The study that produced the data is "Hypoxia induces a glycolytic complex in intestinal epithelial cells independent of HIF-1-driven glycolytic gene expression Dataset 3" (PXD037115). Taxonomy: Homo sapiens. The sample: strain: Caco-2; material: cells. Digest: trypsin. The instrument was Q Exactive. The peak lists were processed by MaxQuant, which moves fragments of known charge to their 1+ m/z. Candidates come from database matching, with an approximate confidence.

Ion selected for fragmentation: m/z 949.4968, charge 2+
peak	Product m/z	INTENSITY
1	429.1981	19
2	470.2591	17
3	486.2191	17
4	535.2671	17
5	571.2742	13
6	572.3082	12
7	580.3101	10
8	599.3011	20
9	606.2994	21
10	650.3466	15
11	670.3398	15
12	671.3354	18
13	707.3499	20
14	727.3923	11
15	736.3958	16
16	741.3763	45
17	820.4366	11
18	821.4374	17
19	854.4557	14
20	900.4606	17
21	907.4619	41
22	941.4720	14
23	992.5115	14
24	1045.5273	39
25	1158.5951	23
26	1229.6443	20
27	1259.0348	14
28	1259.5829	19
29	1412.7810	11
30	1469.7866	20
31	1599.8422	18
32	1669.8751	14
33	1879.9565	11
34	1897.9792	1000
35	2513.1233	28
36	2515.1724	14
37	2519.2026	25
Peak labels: {"535.2671": "y4", "606.2994": "y5 +A", "707.3499": "y6 +T", "820.4366": "y7 +L", "907.4619": "y8 +S", "650.3466": "y12++", "1412.7810": "y13 +L", "1469.7866": "y14 +G", "1669.8751": "y16 +AE", "429.1981": "b4", "486.2191": "b5 +G", "599.3011": "b6 +L", "670.3398": "b7 +A", "741.3763": "b8 +A", "854.4557": "b9 +L", "1897.9792": "precursor"}
Likeliest peptide: VEAEGLAALHSLTAC(+57.02)LSR
Match confidence: 0.99
Mods: carbamidomethylation on C15
Molecular formula: C80H136N24O27S
Precursor mass error: +3.3 ppm
Matched intensity: 78%
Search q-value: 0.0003
Measured neutral mass: 1896.979 Da
Order taken from the database: V1-E2, A3-E4, C15-R18